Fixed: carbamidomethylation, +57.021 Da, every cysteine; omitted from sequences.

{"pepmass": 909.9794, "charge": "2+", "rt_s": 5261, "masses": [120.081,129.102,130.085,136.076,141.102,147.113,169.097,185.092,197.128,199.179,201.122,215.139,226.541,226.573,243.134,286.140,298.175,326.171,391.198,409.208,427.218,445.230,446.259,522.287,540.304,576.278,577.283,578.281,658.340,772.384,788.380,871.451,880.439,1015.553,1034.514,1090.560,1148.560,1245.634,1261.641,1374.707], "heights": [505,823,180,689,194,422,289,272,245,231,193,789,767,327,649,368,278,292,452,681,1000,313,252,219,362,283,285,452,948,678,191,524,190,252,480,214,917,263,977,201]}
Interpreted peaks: 147.113 = y1 +K | 446.259 = y4 +DLA | 658.340 = y6 +PD | 772.384 = y7 +N | 871.451 = y8 +V | 1034.514 = y9 +Y | 1148.560 = y10 +N | 1261.641 = y11 +I | 243.134 = b2 +EI | 445.230 = b4 +TT | 129.102 = y1-H2O | 130.085 = y1-NH3 | 201.122 = y2-NH3 | 326.171 = b3-H2O | 427.218 = b4-H2O | 540.304 = b5-H2O | 215.139 = a2 | 391.198 = internal INY | 136.076 = imm(Y)
Putative IDs:
#1 EITTIINYVNPDDLAK: 0.99
Calculated mass: 1817.9411 Da; Bonds covered: 10 of 15; Source protein: Phosphoenolpyruvate carboxykinase (Ferpe_0968, H9UC35); Location: 75-90; Neutral mass: 1817.944 Da; Residues the ladder does not order: E1-I2, P11-D12, D13-A15

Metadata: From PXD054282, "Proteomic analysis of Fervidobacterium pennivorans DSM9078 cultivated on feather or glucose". The analysed material came from Fervidobacterium pennivorans DSM 9078. Recorded for this sample: strain: DSM 9078; genome: CP003260. The enzyme used for digestion was trypsin. The mass spectrometer used for acquisition was Orbitrap Exploris 480.